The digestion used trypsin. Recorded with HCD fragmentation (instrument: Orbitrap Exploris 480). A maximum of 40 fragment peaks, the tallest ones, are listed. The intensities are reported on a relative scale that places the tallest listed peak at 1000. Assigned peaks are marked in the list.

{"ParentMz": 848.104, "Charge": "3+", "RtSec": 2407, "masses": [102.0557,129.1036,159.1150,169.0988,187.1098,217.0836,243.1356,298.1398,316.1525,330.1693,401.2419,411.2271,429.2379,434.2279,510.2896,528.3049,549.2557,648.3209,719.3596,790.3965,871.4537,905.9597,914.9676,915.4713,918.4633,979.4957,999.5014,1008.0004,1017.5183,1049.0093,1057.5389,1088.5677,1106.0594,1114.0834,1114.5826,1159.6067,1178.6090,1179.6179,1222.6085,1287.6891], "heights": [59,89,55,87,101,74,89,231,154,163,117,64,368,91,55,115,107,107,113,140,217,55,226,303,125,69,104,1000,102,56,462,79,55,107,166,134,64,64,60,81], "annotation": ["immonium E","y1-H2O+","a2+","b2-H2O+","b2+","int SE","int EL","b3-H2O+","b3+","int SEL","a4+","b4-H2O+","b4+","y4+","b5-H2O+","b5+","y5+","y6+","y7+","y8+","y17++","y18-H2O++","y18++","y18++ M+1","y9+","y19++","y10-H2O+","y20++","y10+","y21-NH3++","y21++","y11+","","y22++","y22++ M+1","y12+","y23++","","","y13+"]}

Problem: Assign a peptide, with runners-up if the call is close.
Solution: VSELVGESPNGWKAAVQAAVDEASK
Match probability: 99%